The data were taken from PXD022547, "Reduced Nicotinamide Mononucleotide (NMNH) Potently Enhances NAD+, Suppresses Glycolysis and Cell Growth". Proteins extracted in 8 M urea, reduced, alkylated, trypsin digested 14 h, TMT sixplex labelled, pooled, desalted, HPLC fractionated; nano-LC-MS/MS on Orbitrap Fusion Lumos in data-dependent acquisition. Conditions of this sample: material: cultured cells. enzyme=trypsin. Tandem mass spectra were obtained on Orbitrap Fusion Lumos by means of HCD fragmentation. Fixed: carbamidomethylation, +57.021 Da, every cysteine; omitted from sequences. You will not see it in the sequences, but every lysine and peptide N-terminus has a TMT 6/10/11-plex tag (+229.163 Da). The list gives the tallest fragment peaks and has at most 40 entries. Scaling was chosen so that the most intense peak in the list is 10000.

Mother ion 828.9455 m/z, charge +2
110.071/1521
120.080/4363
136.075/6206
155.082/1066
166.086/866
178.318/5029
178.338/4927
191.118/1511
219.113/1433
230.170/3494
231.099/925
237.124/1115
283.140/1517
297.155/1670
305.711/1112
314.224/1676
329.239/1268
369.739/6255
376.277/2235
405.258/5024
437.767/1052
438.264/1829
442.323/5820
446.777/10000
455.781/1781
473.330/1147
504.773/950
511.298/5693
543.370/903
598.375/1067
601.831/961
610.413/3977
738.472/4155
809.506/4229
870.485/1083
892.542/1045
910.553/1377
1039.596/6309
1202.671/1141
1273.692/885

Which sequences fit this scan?
VLPAQATEYAFAF
Probability: 0.99

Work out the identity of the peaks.
  120.080 immonium F
  136.075 immonium Y
  166.086 y_1
  219.113 y_2-H2O
  230.170 tag ion
  237.124 y_2
  297.155 int PAQ
  329.239 b_1
  442.323 b_2
  610.413 b_4
  738.472 b_5
  809.506 b_6
  892.542 b_7-H2O
  910.553 b_7
  1039.596 b_8
  1202.671 b_9
  1273.692 b_10

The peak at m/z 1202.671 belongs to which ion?
It is b_9 at m/z 1202.671: the first 9 residues (VLPAQATEY), charge 1+.

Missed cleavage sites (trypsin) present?
No missed cleavages.

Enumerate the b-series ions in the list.
b1, b2, b4, b5, b6, b7, b8, b9 and b10.